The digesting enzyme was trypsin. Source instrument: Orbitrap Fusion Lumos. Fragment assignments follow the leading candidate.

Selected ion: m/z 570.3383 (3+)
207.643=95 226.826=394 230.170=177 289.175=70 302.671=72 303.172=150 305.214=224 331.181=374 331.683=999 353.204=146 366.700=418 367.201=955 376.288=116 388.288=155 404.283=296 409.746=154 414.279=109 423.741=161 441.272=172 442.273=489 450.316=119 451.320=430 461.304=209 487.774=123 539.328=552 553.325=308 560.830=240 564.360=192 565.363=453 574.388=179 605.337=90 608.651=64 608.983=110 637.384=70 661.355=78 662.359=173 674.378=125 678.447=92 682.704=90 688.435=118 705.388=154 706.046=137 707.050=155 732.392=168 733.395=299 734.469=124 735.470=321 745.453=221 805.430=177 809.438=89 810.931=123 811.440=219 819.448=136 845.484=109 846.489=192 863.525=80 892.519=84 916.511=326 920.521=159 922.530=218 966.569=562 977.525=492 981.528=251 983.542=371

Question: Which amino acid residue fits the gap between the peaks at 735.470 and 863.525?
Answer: Peak-to-peak difference 128.055; matches glutamine (Q), residue mass 128.059.

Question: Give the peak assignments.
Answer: 303.172 = b2²⁺ | 305.214 = intact tag | 331.683 = b3²⁺ | 367.201 = b4²⁺ | 414.279 = a1 | 423.741 = b5²⁺ | 442.273 = b1 | 451.320 = y1 | 487.774 = b6²⁺ | 565.363 = y2 | 605.337 = b2 | 662.359 = b3 | 678.447 = y3 | 733.395 = b4 | 735.470 = y4 | 863.525 = y5

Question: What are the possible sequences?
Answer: [TMTpro]-HYGALQGLNK[TMTpro]
Certainty: 0.99

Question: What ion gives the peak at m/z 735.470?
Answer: Peak at m/z 735.470, assigned y4: the last 4 residues (GLNK), charge 1+.

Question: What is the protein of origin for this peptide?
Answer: 2,3-bisphosphoglycerate-dependent phosphoglycerate mutase (gpmA, Q6MJP3), residues 89 to 98.

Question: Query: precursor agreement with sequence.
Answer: theoretical_mz=570.3379; error=+0.8 ppm.